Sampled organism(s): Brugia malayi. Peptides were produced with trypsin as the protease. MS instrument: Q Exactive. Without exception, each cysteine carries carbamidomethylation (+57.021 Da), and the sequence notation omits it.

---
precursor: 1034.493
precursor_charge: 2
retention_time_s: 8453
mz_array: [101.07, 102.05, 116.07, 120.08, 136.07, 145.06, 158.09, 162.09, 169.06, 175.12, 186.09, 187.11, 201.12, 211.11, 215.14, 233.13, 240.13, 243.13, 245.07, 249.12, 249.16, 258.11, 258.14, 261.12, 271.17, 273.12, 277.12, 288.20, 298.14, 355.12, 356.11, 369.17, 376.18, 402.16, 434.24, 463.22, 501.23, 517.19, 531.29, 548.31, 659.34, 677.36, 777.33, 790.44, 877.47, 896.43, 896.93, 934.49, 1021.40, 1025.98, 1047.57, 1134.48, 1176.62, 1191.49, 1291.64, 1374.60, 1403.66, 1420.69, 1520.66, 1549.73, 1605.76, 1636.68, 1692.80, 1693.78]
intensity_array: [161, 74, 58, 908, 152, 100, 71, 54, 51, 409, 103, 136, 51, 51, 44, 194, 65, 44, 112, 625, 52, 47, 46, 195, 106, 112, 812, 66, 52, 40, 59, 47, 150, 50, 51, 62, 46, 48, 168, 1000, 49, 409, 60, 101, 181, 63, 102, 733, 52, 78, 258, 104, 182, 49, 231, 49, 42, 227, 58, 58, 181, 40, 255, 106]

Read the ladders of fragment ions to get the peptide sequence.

The precursor is at m/z 1034.493, its charge is 2+, and its neutral mass is 2066.971 Da.

y ladder, starting at 19.018 for water plus a proton, read from the C-terminus:
y1 175.12: +156.10 = R
y2 288.20: +113.08 = L/I
y4 548.31: +260.11 = a gap consistent with L/I + M(+15.99), or P + Y
y5 677.36: +129.05 = E
y6 790.44: +113.08 = L/I
y7 877.47: +87.03 = S
y8 934.49: +57.02 = G
y9 1047.57: +113.08 = L/I
y10 1176.62: +129.05 = E
y11 1291.64: +115.02 = D
y12 1420.69: +129.05 = E
y14 1605.76: +185.07 = a gap consistent with A + N, or G + Q
y15 1692.80: +87.04 = S
Interval from the last y ion to the full peptide (MH+): 375.18 = unidentified residues

Here is the b series, read from the N-terminus and starting from a proton (1.007):
b2 277.12: +276.11 = a gap consistent with E + F
b3 376.18: +99.06 = V
b4 463.22: +87.04 = S
b? 777.33: +314.11 = unidentified residues
b? 1021.40: +244.07 = a gap consistent with D + E, or M(+15.99) + P
b? 1134.48: +113.08 = L/I
b? 1520.66: +386.18 = unidentified residues

These singly charged ions give only part of the sequence: <gap 276.11>VS<gap 185.07>EDELGSLE<gap 260.11>LR. L is written for L/I.

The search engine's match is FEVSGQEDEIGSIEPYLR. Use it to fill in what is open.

276.11: FE, 276.111 by calculation
185.07: GQ, 185.080 by calculation
260.11: PY, 260.116 by calculation
Calculated mass 2066.980 Da; observed 2066.971 Da.

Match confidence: almost certain
What each peak is: 175.12 is y1 | 288.20 is y2 | 548.31 is y4 | 677.36 is y5 | 790.44 is y6 | 877.47 is y7 | 934.49 is y8 | 1047.57 is y9 | 1176.62 is y10 | 1291.64 is y11 | 1420.69 is y12 | 1605.76 is y14 | 1692.80 is y15 | 896.43 is y16++ | 277.12 is b2 | 376.18 is b3 | 463.22 is b4 | 777.33 is b7 | 1021.40 is b9 | 1134.48 is b10 | 1520.66 is b14 | 158.09 is y1-NH3 | 271.17 is y2-NH3 | 434.24 is y3-NH3 | 531.29 is y4-NH3 | 659.34 is y5-H2O | 1403.66 is y12-NH3 | 1374.60 is b13-NH3 | 249.12 is a2 | 1025.98 is precursor-NH3++ | 145.06 is int(SG) | 186.09 is int(GQ) | 187.11 is int(VS) | 201.12 is int(SI) | 215.14 is int(EI-CO) | 233.13 is int(PY-CO) | 240.13 is int(IGS-H2O) | 243.13 is int(EI) | 245.07 is int(ED) | 258.11 is int(QE) | 258.14 is int(IGS) | 261.12 is int(PY) | 273.12 is int(SGQ) | 402.16 is int(SGQE) | 101.07 is Imm-Q | 102.05 is Imm-E | 120.08 is Imm-F | 136.07 is Imm-Y | 896.93 is y16++ isotope